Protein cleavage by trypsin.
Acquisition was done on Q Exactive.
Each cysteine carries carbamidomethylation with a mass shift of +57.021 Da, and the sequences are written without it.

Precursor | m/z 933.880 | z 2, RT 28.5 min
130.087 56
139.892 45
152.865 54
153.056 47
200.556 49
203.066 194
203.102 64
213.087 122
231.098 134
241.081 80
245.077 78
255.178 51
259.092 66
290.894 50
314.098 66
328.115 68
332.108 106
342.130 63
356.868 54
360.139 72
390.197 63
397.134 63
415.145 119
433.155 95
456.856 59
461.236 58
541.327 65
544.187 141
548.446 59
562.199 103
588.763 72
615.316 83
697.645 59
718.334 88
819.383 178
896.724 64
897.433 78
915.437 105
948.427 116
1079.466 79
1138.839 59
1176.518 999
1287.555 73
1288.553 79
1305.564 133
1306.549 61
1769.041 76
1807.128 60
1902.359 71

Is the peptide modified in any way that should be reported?
The answer is no.

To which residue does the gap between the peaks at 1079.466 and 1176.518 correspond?
They sit 97.052 apart, and that matches proline (P) (residue mass 97.053).

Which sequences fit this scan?
SDETEEPMETEQANEK, 99%

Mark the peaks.
y1-NH3	130.087
b2	203.066
internal ET-CO	203.102
internal ET-H2O	213.087
internal ET	231.098
internal EE-H2O	241.081
internal DE	245.077
internal EE	259.092
b3-H2O	314.098
b3	332.108
internal ETE-H2O	342.130
internal ETE	360.139
y3	390.197
b4-H2O	415.145
b4	433.155
y4	461.236
b5-H2O	544.187
b5	562.199
y10²⁺	588.763
y6	718.334
y7	819.383
y8	948.427
y9	1079.466
y10	1176.518
y11-H2O	1287.555
y11-H2O iso1	1288.553
y11	1305.564

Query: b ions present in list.
b2, b3, b4 and b5.

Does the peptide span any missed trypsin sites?
Missed cleavages: none.

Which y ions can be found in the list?
y3, y4, y6, y7, y8, y9, y10 and y11.